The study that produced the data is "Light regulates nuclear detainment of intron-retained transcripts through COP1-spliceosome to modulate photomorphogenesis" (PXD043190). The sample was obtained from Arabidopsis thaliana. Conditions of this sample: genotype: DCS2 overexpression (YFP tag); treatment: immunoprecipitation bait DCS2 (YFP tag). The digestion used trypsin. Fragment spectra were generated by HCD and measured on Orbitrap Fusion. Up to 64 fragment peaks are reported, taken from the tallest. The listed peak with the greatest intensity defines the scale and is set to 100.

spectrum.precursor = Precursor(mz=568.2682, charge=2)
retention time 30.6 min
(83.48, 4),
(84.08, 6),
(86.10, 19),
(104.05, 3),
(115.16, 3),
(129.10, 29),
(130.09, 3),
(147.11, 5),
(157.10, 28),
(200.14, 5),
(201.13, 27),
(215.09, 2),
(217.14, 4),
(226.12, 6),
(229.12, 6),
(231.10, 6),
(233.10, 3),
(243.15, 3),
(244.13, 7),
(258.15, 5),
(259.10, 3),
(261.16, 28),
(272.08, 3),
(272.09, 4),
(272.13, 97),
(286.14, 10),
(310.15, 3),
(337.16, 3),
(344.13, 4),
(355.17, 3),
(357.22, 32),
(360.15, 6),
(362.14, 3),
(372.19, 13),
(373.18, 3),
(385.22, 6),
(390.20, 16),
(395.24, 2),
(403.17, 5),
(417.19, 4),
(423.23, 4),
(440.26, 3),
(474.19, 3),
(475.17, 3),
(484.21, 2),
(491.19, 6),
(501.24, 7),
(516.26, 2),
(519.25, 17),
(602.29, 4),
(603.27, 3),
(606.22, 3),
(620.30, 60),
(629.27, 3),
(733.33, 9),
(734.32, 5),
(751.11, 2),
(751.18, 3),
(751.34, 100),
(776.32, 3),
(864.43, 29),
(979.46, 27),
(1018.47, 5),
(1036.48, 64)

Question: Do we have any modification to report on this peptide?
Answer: None.

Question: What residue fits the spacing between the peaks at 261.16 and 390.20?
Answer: Observed difference: 129.04. Matching residue: glutamate (E). Residue mass: 129.04.

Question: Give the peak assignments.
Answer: 147.11 = y1 | 261.16 = y2 | 390.20 = y3 | 519.25 = y4 | 620.30 = y5 | 751.34 = y6 | 864.43 = y7 | 979.46 = y8 | 1036.48 = y9 | 157.10 = b2 | 272.13 = b3 | 385.22 = b4 | 516.26 = b5 | 130.09 = y1-NH3 | 243.15 = y2-H2O | 372.19 = y3-H2O | 373.18 = y3-NH3 | 501.24 = y4-H2O | 602.29 = y5-H2O | 603.27 = y5-NH3 | 733.33 = y6-H2O | 734.32 = y6-NH3 | 1018.47 = y9-H2O | 129.10 = a2 | 244.13 = a3 | 357.22 = a4 | 201.13 = int DI-CO | 215.09 = int MT-H2O | 229.12 = int DI | 231.10 = int TE | 233.10 = int MT | 259.10 = int EE | 286.14 = int GDI | 344.13 = int MTE-H2O | 360.15 = int TEE | 362.14 = int MTE | 417.19 = int GDIM | 474.19 = int TEEN | 491.19 = int MTEE | 84.08 = immonium K-NH3 | 86.10 = immonium L/I | 104.05 = immonium M

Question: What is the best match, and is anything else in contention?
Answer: VGDIMTEENK
ID confidence: 99%

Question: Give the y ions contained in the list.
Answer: y1, y2, y3, y4, y5, y6, y7, y8 and y9.